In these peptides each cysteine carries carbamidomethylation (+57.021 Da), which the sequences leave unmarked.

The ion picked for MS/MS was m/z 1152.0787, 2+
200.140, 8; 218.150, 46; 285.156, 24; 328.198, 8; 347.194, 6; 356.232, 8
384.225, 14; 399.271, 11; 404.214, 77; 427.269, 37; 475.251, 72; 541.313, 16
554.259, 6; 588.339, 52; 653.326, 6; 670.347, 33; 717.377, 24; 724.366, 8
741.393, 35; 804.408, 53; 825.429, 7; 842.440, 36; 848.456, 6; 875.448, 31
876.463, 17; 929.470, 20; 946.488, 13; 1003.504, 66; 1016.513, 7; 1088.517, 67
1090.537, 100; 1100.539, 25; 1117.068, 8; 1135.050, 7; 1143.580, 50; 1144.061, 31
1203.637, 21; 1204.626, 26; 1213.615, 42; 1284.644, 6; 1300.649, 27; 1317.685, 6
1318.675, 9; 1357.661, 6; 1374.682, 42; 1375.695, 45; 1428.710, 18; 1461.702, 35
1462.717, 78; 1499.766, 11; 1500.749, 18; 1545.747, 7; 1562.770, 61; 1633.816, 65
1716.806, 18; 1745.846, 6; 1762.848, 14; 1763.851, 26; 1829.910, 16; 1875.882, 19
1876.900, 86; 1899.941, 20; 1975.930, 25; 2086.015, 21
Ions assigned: 200.140 -> b2, 218.150 -> y2, 285.156 -> int AVN, 328.198 -> b4, 347.194 -> y3, 356.232 -> int KGAV, 399.271 -> a5, 404.214 -> y4, 427.269 -> b5, 475.251 -> y5, 541.313 -> b6, 588.339 -> y6, 653.326 -> b7-NH3, 670.347 -> b7, 717.377 -> y7, 724.366 -> b8-NH3, 741.393 -> b8, 804.408 -> y8, 842.440 -> b9, 875.448 -> y9, 929.470 -> b10, 946.488 -> y10, 1003.504 -> y11, 1090.537 -> y12, 1100.539 -> b12, 1143.580 -> p-NH3 2+, 1203.637 -> y13, 1213.615 -> b13, 1300.649 -> b14, 1317.685 -> y14, 1357.661 -> b15, 1374.682 -> y15, 1375.695 -> y15 M+1, 1428.710 -> b16, 1461.702 -> y16, 1499.766 -> b17, 1545.747 -> y17-NH3, 1562.770 -> y17, 1633.816 -> y18, 1745.846 -> y19-NH3, 1762.848 -> y19, 1763.851 -> y19 M+1, 1876.900 -> y20, 1899.941 -> b21, 1975.930 -> y21, 2086.015 -> b23
Peptide matches:
1. AKGAVNEATSGNLSGAASELAGEAK (prob. 99%)
Formula: C94H159N29O38 | Calculated monoisotopic mass: 2302.1401 Da | Precursor error: +1.2 ppm | Share of listed intensity explained: 80% | Bonds covered: 21 of 24 | Source protein: LEA domain protein (SMACR_05938, A0A8S8ZK75) | Organism: Sordaria macrospora | Order not fixed by the main ion series: A1-K2, G3-A4, A24-K25

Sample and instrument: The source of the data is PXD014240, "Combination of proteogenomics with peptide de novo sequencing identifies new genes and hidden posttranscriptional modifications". Sample organism: Sordaria macrospora. The sample: strain: R19027 (wild type); genotype: wild type; genome: PRJNA391581; material: mycelium; time: 7 days; medium: BMM liquid medium; method: trypsin digestion, pH 8. The protease used was trypsin.